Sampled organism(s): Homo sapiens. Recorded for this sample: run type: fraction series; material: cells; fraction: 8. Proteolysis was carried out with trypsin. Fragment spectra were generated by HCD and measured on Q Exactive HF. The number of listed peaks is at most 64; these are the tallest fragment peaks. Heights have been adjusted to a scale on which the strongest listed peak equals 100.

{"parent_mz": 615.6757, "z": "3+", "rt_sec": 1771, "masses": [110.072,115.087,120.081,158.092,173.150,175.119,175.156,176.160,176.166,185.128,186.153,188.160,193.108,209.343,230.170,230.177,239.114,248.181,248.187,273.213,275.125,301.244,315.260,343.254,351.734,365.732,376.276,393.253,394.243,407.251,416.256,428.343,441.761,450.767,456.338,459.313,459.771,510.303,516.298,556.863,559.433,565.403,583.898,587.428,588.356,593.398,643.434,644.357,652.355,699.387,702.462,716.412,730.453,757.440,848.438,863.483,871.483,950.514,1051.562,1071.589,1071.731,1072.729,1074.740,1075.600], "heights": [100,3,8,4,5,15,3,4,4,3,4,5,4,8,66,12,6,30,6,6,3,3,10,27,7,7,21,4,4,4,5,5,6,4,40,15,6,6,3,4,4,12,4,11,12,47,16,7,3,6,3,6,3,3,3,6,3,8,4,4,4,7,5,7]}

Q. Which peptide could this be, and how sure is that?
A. (+229.16)-IIHHTSFQEM(+15.99)K(+229.16) 99%

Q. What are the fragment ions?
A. 110.072: immonium H; 120.081: immonium F; 230.170: intact tag; 239.114: internal HT; 275.125: internal HH; 315.260: a1; 343.254: b1; 365.732: b4(2+); 376.276: y1; 407.251: b5-18(2+); 416.256: b5(2+); 428.343: a2; 450.767: b6-18(2+); 456.338: b2; 459.313: y2-64; 459.771: b6(2+); 565.403: a3; 588.356: y3-64; 593.398: b3; 652.355: y3; 702.462: a4; 716.412: y4-64; 730.453: b4; 863.483: y5-64; 950.514: y6-64; 1051.562: y7-64

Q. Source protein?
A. Sulfotransferase 1E1 (SULT1E1, P49888), residues 222 to 232.

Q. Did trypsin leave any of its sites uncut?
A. None.

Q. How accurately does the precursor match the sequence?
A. Error +1.8 ppm vs. calculated m/z 615.6746.

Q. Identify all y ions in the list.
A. y1 and y3.